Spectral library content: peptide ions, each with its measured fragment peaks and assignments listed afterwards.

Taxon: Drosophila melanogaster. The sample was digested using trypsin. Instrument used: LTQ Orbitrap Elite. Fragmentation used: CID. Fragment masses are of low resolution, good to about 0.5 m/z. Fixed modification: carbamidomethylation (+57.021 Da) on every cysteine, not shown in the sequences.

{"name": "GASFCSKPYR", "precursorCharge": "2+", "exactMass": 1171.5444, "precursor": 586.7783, "mz_array": [175.20, 216.31, 300.25, 317.23, 335.41, 357.33, 399.01, 406.02, 425.37, 429.82, 435.36, 436.37, 454.11, 476.53, 479.39, 485.14, 503.26, 505.30, 508.46, 514.10, 518.96, 522.90, 524.54, 526.95, 532.53, 537.32, 541.42, 542.56, 543.94, 545.80, 550.14, 551.20, 555.51, 558.09, 559.13, 559.89, 598.69, 615.63, 622.91, 633.63, 647.03, 650.47, 659.19, 660.67, 673.37, 685.72, 701.29, 714.24, 715.20, 728.75, 729.90, 738.64, 747.24, 747.99, 751.08, 757.31, 765.31, 766.12, 786.68, 810.57, 811.57, 854.59, 957.58, 998.50], "intensity_array": [8, 9, 11, 11, 9, 22, 13, 33, 13, 9, 84, 15, 8, 12, 47, 22, 10, 9, 10, 12, 13, 100, 76, 10, 19, 8, 10, 14, 19, 13, 24, 16, 9, 17, 11, 27, 12, 13, 12, 9, 12, 91, 10, 10, 12, 29, 13, 10, 12, 15, 11, 12, 21, 12, 9, 17, 12, 40, 9, 76, 20, 11, 10, 8], "assignment": ["y1+", "b3+", "", "", "", "", "", "y6++", "", "", "y3+", "y3+ isotope", "", "", "y7++", "", "", "b5-H2O+", "", "", "", "y8++", "", "", "", "", "", "", "", "", "", "", "", "", "", "", "", "", "", "", "", "y5+", "", "", "", "", "", "", "", "", "", "", "", "", "", "", "", "", "", "y6+", "y6+ isotope", "", "y7+", "b9+"]}
Confidence in the match: high

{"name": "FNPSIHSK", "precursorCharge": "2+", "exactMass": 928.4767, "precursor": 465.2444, "mz_array": [172.12, 217.06, 228.09, 234.29, 245.16, 262.19, 281.12, 325.96, 334.89, 364.66, 371.36, 374.53, 380.30, 382.52, 383.32, 389.95, 391.83, 394.55, 397.37, 402.35, 407.33, 409.05, 419.49, 420.37, 421.39, 425.95, 429.48, 435.48, 437.37, 438.89, 484.36, 571.46, 650.46, 651.51, 668.47, 669.49, 763.51, 793.58, 794.50], "intensity_array": [1, 14, 2, 2, 10, 30, 1, 3, 18, 1, 2, 3, 2, 2, 5, 2, 5, 1, 2, 1, 1, 2, 2, 2, 2, 3, 2, 1, 1, 2, 3, 4, 4, 1, 100, 7, 2, 7, 1], "assignment": ["", "y2-NH3+", "", "", "b2-NH3+", "b2+", "", "y6-H2O++", "y6++", "", "", "", "", "", "", "", "y7++", "", "", "", "", "", "", "", "", "", "", "", "", "", "y4+", "y5+", "y6-H2O+", "", "y6+", "y6+ isotope", "", "", ""]}
Confidence in the match: high